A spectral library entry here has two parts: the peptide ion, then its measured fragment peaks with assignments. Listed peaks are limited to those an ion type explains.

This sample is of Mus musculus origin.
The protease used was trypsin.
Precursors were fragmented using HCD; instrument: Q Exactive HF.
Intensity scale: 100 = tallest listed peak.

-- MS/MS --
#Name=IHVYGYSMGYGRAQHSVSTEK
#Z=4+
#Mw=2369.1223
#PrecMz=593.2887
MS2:
(102.055,6)[imm(E)]  (104.053,46)[imm(M)]
(110.072,20)[imm(H)]  (129.102,13)[y1-18]
(130.087,10)[y1-17]  (136.076,100)[imm(Y)]
(147.113,17)[y1]  (223.155,5)[a2]
(251.150,36)[b2]  (350.219,10)[b3]
(464.234,9)[y4]  (570.302,5)[b5]
(600.309,6)[y11^2]  (650.338,8)[y6]
(681.840,7)[y12^2]  (701.341,6)[y13-18^2]
(710.353,42)[y13^2]  (733.366,7)[b6]
(775.874,13)[y14^2]  (819.384,13)[y15^2]
(929.431,14)[y17^2]
Probability correct: 0.99

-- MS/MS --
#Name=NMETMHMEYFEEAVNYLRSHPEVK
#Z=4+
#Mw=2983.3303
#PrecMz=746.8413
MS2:
(102.056,16)[imm(E)]  (104.053,16)[imm(M)]
(110.072,41)[imm(H)]  (120.081,100)[imm(F)]
(129.103,29)[y1-18]  (130.087,19)[y1-17]
(136.076,35)[imm(Y)]  (147.112,43)[y1]
(218.096,41)[a2]  (246.091,16)[b2]
(246.181,21)[y2]  (300.155,27)[internal EAV]
(472.278,35)[y4]  (621.828,48)[y10^2]
(671.363,21)[y11^2]  (679.343,24)[y6-17]
(706.884,27)[y12^2]  (771.405,41)[y13^2]
(835.926,43)[y14^2]  (909.464,19)[y15^2]
(990.990,17)[y16^2]  (1055.519,13)[y17^2]
(1121.031,19)[y18^2]  (1242.655,20)[y10]
Probability correct: 0.99